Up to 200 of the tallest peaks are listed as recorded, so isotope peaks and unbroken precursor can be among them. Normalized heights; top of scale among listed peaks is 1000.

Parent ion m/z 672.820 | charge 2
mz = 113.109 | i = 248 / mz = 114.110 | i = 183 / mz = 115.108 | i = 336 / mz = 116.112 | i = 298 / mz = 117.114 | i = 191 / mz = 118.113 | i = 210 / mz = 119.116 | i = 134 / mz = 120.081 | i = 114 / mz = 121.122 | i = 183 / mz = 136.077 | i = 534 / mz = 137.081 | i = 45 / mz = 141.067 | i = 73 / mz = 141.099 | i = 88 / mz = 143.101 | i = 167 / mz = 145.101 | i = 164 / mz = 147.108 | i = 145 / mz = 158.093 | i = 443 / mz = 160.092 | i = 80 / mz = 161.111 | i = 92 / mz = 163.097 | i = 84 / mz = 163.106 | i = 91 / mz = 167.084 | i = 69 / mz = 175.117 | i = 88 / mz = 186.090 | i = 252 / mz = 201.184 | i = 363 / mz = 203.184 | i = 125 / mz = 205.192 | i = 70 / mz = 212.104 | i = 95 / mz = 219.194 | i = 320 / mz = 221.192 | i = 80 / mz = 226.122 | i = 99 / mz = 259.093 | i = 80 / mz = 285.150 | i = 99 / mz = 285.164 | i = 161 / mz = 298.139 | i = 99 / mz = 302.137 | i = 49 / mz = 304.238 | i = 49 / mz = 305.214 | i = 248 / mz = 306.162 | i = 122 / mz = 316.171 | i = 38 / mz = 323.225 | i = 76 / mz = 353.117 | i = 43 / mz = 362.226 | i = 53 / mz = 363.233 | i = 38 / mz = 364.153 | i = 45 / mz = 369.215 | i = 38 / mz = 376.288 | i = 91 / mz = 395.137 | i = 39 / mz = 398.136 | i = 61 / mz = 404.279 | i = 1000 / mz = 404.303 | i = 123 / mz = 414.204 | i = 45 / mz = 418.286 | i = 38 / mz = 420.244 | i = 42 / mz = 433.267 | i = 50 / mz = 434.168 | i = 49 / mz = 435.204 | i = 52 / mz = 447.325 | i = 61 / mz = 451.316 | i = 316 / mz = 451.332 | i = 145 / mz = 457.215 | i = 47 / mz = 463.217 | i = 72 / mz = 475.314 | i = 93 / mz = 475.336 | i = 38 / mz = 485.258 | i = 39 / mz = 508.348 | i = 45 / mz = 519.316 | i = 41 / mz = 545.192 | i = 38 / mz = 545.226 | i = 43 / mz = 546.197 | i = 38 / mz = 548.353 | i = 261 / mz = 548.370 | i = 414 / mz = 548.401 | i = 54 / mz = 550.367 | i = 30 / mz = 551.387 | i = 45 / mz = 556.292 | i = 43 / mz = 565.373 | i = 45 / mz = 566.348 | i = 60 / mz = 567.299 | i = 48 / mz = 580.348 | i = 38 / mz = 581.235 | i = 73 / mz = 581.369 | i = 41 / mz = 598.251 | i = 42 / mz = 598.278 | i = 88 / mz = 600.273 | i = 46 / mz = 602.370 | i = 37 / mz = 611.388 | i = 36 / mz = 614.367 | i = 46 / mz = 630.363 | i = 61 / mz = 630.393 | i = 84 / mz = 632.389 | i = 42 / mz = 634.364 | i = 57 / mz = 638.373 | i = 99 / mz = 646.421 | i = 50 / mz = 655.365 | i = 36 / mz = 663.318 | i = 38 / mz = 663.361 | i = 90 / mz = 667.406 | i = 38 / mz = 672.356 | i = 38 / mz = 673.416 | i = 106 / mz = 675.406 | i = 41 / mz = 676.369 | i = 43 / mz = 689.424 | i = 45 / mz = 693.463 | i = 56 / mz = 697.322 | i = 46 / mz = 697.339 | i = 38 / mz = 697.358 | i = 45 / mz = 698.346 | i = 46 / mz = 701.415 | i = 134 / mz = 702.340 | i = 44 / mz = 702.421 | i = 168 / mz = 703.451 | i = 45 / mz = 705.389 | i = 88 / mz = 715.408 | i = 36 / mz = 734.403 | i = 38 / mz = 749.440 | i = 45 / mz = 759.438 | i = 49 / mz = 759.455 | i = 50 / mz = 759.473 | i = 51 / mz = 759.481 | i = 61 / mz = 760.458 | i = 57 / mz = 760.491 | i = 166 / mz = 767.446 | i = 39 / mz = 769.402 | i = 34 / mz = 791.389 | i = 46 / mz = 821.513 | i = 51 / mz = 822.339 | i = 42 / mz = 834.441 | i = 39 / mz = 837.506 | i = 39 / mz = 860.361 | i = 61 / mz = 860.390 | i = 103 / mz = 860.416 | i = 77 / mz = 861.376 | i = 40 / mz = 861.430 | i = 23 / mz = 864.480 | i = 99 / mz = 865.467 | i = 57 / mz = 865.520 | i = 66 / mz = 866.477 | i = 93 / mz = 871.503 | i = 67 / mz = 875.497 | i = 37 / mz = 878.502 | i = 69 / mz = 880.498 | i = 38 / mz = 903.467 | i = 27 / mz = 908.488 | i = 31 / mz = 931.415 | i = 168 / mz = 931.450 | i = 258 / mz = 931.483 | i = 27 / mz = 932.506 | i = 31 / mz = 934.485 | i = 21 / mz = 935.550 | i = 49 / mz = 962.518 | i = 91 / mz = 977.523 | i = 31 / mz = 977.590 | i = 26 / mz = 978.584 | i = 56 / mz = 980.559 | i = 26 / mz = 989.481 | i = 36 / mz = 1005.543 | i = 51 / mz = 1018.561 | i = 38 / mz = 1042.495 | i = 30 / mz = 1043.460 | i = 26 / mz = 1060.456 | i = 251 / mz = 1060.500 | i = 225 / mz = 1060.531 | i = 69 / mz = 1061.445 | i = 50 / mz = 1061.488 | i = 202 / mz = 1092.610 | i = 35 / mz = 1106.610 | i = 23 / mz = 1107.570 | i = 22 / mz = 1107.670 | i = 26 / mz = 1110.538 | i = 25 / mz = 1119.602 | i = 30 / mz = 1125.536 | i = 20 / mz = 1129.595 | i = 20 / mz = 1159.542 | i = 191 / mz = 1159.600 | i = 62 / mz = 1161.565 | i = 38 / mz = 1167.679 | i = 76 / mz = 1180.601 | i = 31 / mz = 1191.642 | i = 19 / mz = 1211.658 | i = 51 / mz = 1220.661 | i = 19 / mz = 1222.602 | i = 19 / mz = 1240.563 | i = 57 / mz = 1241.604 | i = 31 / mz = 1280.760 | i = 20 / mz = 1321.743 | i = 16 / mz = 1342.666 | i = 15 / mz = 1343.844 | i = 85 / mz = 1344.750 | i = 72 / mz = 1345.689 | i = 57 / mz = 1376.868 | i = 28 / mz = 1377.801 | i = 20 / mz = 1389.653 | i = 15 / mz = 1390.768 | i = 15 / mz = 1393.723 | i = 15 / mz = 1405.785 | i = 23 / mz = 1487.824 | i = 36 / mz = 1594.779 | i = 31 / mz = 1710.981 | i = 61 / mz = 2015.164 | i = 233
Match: NAVEAYVYEMR
ID confidence: 99%
Chemical formula: C59H89N15O19S; Backbone bonds with an ion: 8 of 10; Measured neutral mass: 1343.625 Da
Annotated peaks: 113.109 reporter | 114.110 reporter | 115.108 reporter | 116.112 reporter | 117.114 reporter | 118.113 reporter | 119.116 reporter | 121.122 reporter | 136.077 Y immonium | 137.081 Y immonium 13C | 158.093 a2+ | 175.117 y1+ | 186.090 b2+ | 285.150 b3+ | 306.162 y2+ | 414.204 b4+ | 435.204 y3+ | 457.215 y7-H2O++ | 463.217 int. VEAY | 581.235 y4-NH3+ | 697.339 y5+ | 860.390 y6+ | 931.450 y7+ | 1043.460 y8-NH3+ | 1060.456 y8+ | 1159.542 y9+

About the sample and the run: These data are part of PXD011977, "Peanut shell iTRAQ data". Organism of origin: Arachis hypogaea. The sample: run type: fraction series; material: shell; extract: high-pH reversed-phase peptide fraction; itraq channels: mixed treatment conditions. Cleaved with trypsin. The peptides were measured on TripleTOF 5600.